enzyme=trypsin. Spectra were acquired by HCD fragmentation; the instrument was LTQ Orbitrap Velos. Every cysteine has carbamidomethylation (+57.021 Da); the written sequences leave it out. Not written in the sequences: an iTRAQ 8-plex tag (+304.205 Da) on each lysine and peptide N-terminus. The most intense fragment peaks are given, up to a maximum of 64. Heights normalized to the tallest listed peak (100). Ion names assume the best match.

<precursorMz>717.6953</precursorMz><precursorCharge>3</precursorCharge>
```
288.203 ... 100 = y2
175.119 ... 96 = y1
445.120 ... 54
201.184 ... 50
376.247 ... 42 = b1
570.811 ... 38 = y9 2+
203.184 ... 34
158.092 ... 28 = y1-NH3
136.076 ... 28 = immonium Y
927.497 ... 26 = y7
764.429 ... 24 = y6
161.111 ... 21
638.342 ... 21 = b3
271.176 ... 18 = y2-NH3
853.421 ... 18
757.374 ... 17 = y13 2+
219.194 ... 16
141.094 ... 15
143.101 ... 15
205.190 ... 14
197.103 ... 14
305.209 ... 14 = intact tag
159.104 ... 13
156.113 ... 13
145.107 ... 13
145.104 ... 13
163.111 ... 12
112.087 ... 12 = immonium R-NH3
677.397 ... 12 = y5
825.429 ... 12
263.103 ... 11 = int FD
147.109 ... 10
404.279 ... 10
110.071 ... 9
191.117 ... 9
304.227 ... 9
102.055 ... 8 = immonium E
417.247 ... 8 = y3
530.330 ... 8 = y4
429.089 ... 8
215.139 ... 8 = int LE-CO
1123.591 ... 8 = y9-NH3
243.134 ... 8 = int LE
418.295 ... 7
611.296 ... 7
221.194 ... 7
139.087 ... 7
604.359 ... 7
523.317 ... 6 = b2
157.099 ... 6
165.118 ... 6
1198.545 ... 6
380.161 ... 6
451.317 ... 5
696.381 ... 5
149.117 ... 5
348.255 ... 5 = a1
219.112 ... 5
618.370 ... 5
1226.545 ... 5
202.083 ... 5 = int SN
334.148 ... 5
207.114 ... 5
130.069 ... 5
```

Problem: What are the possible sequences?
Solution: AFDSNGDGRYSFLELR
P(correct): 99%
Lower-ranked matches: n/a

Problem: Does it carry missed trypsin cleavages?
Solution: 1 missed, following R9.